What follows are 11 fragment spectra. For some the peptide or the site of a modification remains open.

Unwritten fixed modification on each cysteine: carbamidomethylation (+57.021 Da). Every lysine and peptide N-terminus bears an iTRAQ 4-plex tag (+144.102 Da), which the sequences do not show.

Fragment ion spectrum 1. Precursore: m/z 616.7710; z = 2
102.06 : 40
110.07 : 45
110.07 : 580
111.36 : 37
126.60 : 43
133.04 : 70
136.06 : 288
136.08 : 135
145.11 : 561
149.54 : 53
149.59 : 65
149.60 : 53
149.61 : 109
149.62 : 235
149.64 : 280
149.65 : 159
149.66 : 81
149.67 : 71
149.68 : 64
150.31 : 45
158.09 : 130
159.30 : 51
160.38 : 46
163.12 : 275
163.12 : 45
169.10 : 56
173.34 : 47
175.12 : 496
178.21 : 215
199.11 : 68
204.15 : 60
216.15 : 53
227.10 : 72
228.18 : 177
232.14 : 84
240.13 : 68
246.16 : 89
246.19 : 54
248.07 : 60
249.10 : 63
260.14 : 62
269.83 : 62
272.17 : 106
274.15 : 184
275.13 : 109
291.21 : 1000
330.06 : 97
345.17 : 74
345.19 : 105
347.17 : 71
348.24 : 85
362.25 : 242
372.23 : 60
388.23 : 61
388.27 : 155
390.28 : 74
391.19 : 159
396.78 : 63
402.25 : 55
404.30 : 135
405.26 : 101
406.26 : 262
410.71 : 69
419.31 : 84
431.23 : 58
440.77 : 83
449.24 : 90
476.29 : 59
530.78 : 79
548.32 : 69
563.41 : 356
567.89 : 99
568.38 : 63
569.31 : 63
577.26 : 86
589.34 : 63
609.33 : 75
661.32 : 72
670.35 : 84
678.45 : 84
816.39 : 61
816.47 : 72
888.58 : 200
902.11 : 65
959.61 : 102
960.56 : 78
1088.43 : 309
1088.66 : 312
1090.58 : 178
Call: unknown

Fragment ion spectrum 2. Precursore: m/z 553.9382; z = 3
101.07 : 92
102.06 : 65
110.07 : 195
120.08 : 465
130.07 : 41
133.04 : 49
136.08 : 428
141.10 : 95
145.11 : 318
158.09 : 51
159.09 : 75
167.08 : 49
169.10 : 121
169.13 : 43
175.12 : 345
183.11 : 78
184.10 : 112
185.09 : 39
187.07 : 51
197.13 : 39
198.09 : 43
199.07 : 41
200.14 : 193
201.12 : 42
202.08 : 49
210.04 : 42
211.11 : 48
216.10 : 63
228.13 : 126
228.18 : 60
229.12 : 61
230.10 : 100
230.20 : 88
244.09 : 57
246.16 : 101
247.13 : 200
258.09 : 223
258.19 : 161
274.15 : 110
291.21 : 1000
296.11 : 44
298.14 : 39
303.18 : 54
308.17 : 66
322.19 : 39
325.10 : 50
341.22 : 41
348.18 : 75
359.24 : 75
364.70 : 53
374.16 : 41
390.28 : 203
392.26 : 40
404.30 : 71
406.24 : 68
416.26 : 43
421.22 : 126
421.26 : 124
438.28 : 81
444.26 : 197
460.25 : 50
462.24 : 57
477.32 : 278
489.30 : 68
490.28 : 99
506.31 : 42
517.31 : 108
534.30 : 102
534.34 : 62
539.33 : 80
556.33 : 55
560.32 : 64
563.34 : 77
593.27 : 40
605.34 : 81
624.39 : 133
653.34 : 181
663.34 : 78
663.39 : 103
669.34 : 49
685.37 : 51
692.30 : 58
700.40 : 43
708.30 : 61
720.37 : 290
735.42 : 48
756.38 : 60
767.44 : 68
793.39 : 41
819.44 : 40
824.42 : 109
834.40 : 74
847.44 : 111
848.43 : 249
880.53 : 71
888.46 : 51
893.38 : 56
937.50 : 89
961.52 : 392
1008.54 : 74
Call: unassigned

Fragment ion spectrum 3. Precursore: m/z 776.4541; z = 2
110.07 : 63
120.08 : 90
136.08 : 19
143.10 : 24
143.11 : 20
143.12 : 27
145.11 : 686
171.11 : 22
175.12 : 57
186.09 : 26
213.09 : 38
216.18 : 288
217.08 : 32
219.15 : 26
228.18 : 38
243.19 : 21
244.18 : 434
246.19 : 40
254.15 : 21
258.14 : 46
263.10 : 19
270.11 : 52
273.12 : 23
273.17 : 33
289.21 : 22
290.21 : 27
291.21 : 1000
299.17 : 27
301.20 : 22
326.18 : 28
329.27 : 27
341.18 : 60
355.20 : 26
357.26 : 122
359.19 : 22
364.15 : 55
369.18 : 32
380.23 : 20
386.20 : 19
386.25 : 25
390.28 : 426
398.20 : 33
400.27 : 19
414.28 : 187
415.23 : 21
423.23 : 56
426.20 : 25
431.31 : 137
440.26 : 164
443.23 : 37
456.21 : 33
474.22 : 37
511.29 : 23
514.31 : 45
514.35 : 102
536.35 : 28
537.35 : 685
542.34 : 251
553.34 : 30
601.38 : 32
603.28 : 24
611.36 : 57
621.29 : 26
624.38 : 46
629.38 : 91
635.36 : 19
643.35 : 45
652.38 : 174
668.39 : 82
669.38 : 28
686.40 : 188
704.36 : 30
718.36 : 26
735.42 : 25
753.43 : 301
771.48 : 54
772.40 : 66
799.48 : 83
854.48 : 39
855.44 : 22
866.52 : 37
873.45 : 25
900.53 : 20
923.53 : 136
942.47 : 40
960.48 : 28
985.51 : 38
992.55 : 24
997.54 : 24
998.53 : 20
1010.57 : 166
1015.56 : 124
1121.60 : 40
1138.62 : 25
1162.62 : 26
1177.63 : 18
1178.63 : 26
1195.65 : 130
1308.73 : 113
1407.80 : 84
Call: none found

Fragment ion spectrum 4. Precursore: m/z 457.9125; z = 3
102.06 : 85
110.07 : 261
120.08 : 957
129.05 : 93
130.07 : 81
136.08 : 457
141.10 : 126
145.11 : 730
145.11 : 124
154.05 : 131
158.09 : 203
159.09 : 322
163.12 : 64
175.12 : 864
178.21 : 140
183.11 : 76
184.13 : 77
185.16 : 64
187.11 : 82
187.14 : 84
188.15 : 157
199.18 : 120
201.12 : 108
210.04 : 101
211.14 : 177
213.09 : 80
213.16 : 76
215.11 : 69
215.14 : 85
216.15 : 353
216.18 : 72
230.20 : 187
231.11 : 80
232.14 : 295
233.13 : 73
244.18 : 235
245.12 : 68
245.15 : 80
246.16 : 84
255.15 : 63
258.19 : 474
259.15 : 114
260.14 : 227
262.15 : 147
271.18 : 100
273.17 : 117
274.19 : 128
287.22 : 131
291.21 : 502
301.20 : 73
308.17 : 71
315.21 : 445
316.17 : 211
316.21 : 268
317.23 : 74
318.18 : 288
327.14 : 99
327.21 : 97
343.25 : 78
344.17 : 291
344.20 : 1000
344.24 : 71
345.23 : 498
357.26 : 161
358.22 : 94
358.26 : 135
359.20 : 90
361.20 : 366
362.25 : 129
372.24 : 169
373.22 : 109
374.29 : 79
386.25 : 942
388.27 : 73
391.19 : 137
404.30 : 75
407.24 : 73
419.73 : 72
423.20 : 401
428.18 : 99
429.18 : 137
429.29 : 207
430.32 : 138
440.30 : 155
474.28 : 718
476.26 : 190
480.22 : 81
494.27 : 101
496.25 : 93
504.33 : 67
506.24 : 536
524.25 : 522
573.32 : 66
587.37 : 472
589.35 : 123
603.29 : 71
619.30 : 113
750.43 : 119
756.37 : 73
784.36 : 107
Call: none found

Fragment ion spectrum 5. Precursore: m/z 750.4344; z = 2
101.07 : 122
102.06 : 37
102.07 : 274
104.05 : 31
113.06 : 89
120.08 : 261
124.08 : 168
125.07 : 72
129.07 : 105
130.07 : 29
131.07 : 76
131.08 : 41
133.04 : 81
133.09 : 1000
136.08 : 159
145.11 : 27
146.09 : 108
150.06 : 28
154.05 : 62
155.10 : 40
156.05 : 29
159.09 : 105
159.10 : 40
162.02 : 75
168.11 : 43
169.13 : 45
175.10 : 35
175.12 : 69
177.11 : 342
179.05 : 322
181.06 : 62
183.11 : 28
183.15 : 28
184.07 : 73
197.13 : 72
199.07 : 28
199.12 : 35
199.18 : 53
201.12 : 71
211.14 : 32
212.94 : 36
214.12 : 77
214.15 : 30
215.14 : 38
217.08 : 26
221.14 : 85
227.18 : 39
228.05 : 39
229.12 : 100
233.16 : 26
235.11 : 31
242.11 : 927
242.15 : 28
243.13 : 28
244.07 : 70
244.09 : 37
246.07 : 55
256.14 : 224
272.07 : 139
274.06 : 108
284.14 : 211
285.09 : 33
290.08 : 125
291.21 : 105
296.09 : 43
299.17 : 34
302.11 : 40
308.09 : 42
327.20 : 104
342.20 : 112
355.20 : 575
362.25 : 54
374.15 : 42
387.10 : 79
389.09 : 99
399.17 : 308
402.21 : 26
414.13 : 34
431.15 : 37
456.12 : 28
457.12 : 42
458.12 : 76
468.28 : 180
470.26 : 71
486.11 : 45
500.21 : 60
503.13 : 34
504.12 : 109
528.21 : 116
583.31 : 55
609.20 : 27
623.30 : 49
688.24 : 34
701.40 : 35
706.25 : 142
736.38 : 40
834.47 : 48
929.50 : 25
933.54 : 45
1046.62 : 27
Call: no reliable match

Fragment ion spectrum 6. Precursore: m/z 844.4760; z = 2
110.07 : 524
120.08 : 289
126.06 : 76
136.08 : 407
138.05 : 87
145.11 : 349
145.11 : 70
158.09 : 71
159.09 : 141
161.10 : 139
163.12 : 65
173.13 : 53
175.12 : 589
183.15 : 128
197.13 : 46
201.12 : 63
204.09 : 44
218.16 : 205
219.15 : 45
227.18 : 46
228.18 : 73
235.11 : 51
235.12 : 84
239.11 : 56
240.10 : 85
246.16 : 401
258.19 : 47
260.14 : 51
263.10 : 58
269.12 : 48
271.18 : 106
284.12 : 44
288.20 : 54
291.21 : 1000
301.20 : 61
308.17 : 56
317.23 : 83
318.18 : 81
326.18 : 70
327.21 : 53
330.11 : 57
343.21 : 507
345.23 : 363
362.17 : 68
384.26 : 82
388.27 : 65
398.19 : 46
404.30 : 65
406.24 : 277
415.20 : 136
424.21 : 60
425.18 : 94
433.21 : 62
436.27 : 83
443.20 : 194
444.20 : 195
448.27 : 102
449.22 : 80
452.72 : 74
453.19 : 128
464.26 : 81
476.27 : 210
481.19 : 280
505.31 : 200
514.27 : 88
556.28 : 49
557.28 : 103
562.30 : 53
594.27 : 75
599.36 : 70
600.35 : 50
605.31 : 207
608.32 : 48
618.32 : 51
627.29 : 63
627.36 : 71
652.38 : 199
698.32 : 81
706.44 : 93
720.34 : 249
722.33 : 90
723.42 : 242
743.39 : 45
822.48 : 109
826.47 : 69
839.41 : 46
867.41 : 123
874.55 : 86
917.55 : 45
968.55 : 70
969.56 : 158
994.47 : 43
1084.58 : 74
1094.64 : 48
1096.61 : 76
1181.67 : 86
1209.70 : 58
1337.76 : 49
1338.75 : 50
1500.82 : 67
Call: no reliable match

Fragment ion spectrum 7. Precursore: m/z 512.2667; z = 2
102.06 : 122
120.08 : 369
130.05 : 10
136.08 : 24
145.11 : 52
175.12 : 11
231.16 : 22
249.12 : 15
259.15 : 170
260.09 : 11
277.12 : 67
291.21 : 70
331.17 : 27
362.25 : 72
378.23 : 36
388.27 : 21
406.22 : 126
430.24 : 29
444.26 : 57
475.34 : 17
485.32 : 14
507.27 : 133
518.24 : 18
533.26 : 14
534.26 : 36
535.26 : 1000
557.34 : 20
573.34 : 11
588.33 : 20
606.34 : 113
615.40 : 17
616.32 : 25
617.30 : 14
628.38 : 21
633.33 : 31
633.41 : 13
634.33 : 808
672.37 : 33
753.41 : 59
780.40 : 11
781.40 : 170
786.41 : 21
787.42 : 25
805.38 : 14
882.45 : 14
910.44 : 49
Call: unknown

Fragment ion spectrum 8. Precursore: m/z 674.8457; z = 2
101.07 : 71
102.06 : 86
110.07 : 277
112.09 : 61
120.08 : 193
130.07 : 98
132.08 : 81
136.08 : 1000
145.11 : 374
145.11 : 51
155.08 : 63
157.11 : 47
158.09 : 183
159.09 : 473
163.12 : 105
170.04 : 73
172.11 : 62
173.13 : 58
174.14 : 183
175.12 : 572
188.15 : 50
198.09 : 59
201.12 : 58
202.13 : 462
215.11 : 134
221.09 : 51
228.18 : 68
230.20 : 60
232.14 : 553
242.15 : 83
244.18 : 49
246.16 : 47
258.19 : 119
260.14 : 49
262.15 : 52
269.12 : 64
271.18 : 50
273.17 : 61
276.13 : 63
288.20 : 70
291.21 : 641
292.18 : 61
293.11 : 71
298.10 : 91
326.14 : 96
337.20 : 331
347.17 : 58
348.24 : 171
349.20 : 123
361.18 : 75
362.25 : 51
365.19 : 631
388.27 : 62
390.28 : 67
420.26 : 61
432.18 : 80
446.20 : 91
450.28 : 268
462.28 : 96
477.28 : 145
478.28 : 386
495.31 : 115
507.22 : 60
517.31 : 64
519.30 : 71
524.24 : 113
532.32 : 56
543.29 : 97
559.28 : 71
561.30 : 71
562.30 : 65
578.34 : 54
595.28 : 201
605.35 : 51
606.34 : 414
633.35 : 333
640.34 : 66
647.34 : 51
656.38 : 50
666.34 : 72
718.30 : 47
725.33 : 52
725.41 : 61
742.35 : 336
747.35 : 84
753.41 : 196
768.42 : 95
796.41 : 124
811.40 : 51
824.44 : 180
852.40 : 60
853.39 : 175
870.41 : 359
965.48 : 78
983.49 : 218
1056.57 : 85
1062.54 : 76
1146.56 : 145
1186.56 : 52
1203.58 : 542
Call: no reliable match

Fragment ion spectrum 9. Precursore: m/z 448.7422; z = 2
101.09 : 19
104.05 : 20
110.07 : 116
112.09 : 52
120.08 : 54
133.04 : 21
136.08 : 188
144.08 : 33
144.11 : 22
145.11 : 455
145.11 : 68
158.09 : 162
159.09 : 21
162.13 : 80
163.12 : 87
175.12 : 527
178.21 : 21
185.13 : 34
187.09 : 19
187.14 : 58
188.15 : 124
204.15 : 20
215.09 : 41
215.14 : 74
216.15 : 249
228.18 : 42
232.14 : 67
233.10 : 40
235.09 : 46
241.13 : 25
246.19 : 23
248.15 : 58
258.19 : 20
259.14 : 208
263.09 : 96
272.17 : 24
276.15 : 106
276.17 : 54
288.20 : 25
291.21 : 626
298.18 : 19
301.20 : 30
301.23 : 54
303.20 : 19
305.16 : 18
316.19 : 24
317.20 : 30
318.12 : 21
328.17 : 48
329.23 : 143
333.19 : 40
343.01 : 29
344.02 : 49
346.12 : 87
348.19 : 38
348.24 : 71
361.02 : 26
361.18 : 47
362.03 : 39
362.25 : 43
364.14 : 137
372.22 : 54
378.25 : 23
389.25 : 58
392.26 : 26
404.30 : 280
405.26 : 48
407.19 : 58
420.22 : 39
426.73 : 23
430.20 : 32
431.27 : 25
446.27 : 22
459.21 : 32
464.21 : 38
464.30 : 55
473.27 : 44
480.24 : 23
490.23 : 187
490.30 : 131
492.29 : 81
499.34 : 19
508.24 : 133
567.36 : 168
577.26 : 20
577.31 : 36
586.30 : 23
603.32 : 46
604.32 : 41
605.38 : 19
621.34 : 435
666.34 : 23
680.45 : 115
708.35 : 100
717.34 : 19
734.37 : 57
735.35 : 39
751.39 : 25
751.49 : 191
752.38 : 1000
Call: unassigned

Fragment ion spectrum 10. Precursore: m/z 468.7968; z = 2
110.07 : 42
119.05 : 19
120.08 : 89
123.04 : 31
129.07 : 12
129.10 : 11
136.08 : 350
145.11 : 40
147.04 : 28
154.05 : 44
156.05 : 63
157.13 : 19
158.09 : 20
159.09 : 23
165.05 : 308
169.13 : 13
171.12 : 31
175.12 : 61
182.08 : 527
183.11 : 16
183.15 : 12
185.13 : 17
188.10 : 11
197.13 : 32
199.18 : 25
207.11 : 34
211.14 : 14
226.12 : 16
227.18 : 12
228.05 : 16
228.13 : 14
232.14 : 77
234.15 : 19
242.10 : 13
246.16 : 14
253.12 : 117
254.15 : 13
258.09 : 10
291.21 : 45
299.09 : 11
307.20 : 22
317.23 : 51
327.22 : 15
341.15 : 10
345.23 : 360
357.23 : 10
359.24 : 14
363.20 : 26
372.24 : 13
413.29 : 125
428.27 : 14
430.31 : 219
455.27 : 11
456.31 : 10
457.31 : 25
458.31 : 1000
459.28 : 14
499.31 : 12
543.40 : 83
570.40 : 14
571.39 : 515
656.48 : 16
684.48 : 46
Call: unknown

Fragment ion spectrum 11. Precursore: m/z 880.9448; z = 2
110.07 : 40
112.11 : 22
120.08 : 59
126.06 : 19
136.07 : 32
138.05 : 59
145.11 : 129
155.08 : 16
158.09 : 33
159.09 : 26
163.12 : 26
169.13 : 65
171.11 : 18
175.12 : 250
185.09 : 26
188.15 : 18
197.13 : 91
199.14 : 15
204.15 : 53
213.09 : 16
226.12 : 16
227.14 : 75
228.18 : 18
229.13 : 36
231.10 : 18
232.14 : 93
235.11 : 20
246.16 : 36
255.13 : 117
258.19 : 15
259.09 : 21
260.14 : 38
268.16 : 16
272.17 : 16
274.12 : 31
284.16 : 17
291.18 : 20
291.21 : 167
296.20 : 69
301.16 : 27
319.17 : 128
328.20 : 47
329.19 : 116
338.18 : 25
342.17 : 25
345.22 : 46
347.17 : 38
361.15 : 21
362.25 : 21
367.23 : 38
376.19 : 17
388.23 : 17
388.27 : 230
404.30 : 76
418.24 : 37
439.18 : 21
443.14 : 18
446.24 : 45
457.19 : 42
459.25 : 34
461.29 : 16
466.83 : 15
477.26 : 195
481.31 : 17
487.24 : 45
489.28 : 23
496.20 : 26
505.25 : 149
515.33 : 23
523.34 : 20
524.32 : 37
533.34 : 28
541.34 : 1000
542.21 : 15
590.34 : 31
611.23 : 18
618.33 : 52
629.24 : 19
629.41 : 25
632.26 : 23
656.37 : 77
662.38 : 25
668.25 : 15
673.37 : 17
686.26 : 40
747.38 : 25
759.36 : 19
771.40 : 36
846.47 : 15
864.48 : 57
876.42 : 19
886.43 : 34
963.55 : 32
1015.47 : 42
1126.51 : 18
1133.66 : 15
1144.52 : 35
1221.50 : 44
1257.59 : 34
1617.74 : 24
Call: DSVINLSESVEDGPR [tentative]
Assigned peaks: 145.11: whole tag, 158.09: y1-NH3, 175.12: y1, 232.14: a1, 260.14: b1, 272.17: y2, 319.17: a2, 329.19: y3, 347.17: b2, 418.24: a3, 446.24: b3, 673.37: b5, 759.36: y7

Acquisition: The sample was sourced from Mus musculus. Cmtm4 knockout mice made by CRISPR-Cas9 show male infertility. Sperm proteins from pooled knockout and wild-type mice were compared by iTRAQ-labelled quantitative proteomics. Cleaved with trypsin. What were the spectra measured on? Q Exactive.